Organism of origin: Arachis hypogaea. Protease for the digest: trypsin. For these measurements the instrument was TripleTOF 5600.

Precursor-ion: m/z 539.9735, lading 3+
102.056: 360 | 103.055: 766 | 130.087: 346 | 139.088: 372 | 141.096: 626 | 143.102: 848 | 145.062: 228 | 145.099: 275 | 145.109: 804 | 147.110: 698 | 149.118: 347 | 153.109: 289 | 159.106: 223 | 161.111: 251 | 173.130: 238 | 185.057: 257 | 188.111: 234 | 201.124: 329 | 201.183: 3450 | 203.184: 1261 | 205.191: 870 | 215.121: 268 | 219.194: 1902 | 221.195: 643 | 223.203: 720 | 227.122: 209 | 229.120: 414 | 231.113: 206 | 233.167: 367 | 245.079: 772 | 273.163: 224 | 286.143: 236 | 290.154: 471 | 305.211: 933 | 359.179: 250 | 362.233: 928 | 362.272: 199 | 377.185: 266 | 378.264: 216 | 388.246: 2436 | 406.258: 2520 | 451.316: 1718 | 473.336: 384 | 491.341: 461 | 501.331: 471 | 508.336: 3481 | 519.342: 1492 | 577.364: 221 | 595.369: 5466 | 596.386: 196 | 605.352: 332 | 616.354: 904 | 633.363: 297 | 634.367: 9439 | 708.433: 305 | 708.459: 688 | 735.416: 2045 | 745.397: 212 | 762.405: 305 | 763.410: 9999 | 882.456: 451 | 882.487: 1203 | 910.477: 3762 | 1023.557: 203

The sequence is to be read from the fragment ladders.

For the precursor at m/z 539.9735 in charge state 3+, the neutral mass is 1616.899 Da.

The y series is read from the C-terminus and starts from water plus a proton (19.018):
y1 451.316: +432.298 = K(+304.21)
y2 508.336: +57.020 = G
y3 595.369: +87.033 = S
y4 708.459: +113.090 = L/I
Interval from the last y ion to the full peptide (MH+): 909.45 = unidentified residues

b fragments, read from the N-terminus, starting with one proton (1.007):
b1 406.258: +405.251 = T with the terminal +304.21
b2 519.342: +113.084 = L/I
b3 634.367: +115.025 = D
b4 763.410: +129.043 = E
b5 910.477: +147.067 = F
b6 1023.557: +113.080 = L/I
End of the b ladder to MH+ - H2O: 576.34 = unidentified residues

Peptide match [+304.2054]-TLDEFLSGK[+304.2054]; calc. mass 1616.923 Da. The masses do not tell L from I, so that choice is not read from the ladders.

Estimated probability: 0.99
Marked peaks:
451.32,y1
508.34,y2
595.37,y3
708.46,y4
406.26,b1
519.34,b2
634.37,b3
763.41,b4
910.48,b5
1023.56,b6
577.36,y3-H2O
501.33,b2-H2O
616.35,b3-H2O
745.40,b4-H2O
378.26,a1
735.42,a4
882.49,a5
145.06,SG internal
201.12,LS internal
229.12,LD internal
102.06,imm(E)
305.21,cleaved tag